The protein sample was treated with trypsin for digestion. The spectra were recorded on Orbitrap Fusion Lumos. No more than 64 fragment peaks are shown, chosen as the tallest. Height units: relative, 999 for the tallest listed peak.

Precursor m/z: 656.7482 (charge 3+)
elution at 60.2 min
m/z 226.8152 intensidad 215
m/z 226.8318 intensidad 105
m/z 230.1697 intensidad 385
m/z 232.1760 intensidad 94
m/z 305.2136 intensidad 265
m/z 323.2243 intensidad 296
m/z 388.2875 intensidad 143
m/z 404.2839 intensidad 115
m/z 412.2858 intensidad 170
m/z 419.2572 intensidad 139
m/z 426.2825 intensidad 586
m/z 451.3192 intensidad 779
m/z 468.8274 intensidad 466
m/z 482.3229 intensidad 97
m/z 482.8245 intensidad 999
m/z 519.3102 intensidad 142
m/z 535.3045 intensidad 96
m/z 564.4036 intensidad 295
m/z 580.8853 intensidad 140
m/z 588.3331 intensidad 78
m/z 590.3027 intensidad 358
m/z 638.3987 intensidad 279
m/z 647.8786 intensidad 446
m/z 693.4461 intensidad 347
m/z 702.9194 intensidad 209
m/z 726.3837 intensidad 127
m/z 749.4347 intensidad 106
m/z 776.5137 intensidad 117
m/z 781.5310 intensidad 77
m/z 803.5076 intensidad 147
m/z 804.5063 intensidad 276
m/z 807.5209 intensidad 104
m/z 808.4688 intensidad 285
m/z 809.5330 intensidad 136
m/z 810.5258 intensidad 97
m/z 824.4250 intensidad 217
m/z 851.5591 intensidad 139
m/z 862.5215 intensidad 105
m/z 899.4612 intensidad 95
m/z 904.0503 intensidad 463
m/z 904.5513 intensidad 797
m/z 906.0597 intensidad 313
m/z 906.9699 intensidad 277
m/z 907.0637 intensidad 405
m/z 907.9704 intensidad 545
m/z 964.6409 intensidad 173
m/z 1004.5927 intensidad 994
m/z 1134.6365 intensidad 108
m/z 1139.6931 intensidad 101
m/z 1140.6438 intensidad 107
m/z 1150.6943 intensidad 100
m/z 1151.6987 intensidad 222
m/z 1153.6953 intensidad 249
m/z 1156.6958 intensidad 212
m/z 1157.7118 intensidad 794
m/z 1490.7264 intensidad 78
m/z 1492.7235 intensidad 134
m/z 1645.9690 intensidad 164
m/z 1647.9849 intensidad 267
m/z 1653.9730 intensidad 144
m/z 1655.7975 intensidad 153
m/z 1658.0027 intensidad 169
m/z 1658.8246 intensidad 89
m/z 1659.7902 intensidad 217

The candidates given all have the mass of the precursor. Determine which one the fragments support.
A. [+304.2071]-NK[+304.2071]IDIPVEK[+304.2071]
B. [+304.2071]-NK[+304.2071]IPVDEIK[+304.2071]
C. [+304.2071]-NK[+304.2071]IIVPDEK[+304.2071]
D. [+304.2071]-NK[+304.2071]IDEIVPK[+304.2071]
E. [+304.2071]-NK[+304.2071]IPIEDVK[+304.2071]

Result: B, [+304.2071]-NK[+304.2071]IPVDEIK[+304.2071].

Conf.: very high, 99%
Annotated peaks: intact tag = 305.2136, b1+ = 419.2572, b2++ = 426.2825, y1+ = 451.3192, b3++ = 482.8245, y2+ = 564.4036, b5++ = 580.8853, b6++ = 638.3987, y3+ = 693.4461, b7++ = 702.9194, y4+ = 808.4688, b2+ = 851.5591, b3+ = 964.6409, y6+ = 1004.5927